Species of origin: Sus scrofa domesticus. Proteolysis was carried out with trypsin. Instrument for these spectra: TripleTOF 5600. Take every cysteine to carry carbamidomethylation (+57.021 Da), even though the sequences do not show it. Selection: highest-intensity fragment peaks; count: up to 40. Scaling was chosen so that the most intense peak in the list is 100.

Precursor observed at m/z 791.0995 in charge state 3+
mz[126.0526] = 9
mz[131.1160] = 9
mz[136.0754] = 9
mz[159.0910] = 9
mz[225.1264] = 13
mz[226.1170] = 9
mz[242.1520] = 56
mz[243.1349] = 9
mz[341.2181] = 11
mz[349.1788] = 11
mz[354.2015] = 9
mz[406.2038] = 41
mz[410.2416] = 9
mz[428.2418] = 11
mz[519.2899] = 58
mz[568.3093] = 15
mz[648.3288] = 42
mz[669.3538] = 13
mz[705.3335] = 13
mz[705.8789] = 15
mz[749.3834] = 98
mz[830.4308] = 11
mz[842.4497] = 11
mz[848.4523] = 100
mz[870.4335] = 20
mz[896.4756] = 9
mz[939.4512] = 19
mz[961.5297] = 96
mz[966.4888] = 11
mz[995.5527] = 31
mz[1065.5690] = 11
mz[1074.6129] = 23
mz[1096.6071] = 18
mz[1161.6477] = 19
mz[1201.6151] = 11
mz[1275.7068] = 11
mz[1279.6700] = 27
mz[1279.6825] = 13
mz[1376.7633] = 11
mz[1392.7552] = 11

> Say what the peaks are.
mz,ion
349.1788,y3
406.2038,y4
519.2899,y5
648.3288,y6
749.3834,y7
848.4523,y8
961.5297,y9
1074.6129,y10
1161.6477,y11
1275.7068,y12
1376.7633,y13
1065.5690,y20++
242.1520,b2
341.2181,b3
896.4756,b8
995.5527,b9
1096.6071,b10
705.8789,b13++
830.4308,y8-H2O
225.1264,b2-NH3
410.2416,b4-H2O
1279.6700,b12-H2O
1392.7552,b13-H2O
226.1170,internal-PQ
243.1349,internal-EL
568.3093,internal-PQKDV
669.3538,internal-PQKDVT

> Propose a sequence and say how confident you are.
LQVSPQKDVTNSLLVTELGSSR, near certain

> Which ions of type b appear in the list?
b2, b3, b8, b9, b10 and b13.